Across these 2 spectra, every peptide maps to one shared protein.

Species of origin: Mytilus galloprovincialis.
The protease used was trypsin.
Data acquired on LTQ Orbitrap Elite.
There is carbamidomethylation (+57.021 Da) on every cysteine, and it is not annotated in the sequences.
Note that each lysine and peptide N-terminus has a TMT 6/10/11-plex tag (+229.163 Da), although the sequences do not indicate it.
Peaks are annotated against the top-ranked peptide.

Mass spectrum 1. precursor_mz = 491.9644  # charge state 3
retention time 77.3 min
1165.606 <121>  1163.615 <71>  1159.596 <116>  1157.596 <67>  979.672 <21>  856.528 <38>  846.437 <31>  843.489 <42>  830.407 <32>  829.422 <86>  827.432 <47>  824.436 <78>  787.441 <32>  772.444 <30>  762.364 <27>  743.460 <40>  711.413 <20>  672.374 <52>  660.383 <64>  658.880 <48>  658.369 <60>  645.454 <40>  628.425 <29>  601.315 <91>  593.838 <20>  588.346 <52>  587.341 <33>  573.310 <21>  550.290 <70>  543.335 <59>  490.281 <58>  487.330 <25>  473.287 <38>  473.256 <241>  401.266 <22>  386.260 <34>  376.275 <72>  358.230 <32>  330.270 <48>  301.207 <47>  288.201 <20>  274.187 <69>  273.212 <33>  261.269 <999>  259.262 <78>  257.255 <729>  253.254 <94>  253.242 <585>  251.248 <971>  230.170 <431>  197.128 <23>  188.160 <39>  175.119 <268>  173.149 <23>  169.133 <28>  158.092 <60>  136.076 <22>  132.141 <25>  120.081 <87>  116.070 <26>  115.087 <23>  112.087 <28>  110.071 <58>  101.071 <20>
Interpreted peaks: 175.119: y(1) +R, 288.201: y(2) +L, 645.454: y(3) +K, 587.341: y(8)++, 301.207: b(1) +A, 358.230: b(2) +G, 473.256: b(3) +D, 601.315: b(4) +Q, 829.422: b(6) +LD, 593.838: b(7)++ +K, 158.092: y(1)-NH3, 628.425: y(3)-NH3, 743.460: y(4)-NH3, 273.212: a(1), 101.071: immonium Q, 112.087: immonium R-NH3, 230.170: tag ion
ID: AGDQLDKLR
Chance of being right: 0.99

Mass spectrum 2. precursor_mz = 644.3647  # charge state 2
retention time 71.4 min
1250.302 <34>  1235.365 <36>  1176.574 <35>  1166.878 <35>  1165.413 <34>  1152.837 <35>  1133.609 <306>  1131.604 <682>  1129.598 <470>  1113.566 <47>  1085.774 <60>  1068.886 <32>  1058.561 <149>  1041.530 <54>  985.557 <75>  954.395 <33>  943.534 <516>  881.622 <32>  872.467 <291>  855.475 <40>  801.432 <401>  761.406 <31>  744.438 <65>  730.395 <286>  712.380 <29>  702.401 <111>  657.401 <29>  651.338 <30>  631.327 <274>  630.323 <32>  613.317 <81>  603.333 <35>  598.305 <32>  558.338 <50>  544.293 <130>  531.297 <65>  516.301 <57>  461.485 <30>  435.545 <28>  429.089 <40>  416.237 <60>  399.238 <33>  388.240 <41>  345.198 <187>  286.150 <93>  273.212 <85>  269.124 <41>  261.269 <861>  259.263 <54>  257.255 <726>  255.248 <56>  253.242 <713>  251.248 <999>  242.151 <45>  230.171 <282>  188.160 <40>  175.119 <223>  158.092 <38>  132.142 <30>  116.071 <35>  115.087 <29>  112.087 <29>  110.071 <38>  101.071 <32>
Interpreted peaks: 175.119: y(1) +R, 558.338: y(5), 657.401: y(6) +V, 744.438: y(7) +S, 943.534: y(9) +AQ, 345.198: b(1) +D, 416.237: b(2) +A, 544.293: b(3) +Q, 631.327: b(4) +S, 730.395: b(5) +V, 801.432: b(6) +A, 872.467: b(7) +A, 985.557: b(8) +L, 158.092: y(1)-NH3, 286.150: y(2)-NH3, 399.238: y(3)-NH3, 855.475: y(8)-NH3, 613.317: b(4)-H2O, 712.380: b(5)-H2O, 388.240: a(2), 516.301: a(3), 603.333: a(4), 702.401: a(5), 242.151: VAA internal, 101.071: immonium Q, 112.087: immonium R-NH3, 230.171: tag ion
ID: DAQSVAALQR
Chance of being right: 0.99

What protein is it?
Spectrin beta chain (MGAL_10B079156, A0A8B6DFL6).